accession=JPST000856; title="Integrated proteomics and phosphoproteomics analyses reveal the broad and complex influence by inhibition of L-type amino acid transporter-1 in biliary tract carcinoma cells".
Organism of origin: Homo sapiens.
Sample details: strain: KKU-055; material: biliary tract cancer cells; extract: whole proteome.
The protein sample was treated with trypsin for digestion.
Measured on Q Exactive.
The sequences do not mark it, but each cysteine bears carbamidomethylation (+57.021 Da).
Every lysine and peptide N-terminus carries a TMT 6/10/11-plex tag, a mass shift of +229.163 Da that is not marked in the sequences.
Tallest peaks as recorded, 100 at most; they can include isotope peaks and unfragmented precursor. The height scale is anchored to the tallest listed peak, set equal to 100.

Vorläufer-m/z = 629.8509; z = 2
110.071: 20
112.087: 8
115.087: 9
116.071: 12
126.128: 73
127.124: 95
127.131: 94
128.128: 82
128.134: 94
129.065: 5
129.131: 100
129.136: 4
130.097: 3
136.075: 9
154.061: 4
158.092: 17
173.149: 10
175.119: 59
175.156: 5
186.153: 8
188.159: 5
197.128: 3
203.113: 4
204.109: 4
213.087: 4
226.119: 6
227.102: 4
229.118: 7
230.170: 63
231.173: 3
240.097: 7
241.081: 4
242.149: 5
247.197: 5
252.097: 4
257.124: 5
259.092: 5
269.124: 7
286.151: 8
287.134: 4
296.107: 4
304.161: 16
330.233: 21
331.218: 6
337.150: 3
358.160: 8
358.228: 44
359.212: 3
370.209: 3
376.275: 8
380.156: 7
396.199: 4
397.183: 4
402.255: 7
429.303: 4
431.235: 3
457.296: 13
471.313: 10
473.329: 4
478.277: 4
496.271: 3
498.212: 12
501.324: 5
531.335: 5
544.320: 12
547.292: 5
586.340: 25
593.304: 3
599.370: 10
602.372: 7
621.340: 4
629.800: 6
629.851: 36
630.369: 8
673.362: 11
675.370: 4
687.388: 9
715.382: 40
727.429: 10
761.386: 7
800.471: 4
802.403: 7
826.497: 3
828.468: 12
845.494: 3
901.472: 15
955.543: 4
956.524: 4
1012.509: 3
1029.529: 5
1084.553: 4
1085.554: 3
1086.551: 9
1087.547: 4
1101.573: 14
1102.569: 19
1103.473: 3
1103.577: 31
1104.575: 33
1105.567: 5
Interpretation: QVEELQQR (prob. 99%)
Modifications: only the fixed ones; Formula: C50[13C]4H92N15[15N]O18; Calculated mass: 1257.6880 Da; Explained intensity: 67%; Cleavages seen: 7 of 7; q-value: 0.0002; Protein: Partner of Y14 and mago (PYM1, Q9BRP8); Location: 163-170; Taxon: Homo sapiens; Measured neutral mass: 1257.687 Da; Stretches of unproven order: none
Peaks accounted for:
112.087 imm(R-NH3)
126.128 reporter ion
127.124 reporter ion
127.131 reporter ion
128.128 reporter ion
128.134 reporter ion
129.131 reporter ion
129.136 reporter ion
158.092 y1-NH3
175.119 y1
230.170 intact tag
231.173 intact tag isotope
286.151 y2-NH3
330.233 a1
358.160 int(VEE)
358.228 b1
370.209 int(LQQ)
429.303 a2
431.235 y3
457.296 b2
544.320 y4
586.340 b3
621.340 prec-NH3 2+
629.851 prec 2+
673.362 y5
687.388 a4
715.382 b4
800.471 a5
802.403 y6
828.468 b5
901.472 y7
956.524 b6